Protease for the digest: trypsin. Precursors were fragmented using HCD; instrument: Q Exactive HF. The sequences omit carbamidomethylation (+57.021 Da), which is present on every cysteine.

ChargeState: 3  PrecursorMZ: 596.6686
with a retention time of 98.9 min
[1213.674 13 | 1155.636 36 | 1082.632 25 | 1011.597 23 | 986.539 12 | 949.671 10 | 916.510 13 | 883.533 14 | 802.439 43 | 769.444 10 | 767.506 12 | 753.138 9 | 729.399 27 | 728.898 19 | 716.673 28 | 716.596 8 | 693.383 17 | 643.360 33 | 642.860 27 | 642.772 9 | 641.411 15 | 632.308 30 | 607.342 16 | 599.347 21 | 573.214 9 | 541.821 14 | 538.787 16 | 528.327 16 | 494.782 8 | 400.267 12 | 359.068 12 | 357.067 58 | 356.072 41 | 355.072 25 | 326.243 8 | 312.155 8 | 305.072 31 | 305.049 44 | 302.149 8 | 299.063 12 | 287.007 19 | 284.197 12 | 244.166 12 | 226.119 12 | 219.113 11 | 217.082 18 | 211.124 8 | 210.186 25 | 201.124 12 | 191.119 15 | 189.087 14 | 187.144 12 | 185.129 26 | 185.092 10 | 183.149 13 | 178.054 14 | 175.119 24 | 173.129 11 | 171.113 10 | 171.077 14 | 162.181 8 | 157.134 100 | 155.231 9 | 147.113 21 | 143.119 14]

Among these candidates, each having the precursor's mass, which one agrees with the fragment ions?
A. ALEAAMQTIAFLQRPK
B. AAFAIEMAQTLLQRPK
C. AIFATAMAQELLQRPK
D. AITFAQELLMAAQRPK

C fits best.

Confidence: very high, 99%
Fragment annotation:
m/z 147.113: y1
m/z 157.134: a2
m/z 185.129: b2
m/z 244.166: y2
m/z 400.267: y3
m/z 528.327: y4
m/z 541.821: y9++
m/z 607.342: y10++
m/z 641.411: y5
m/z 642.860: y11++
m/z 643.360: y11++ isotope
m/z 693.383: y12++
m/z 728.898: y13++
m/z 729.399: y13++ isotope
m/z 802.439: y14++
m/z 883.533: y7
m/z 1011.597: y8
m/z 1082.632: y9
m/z 1213.674: y10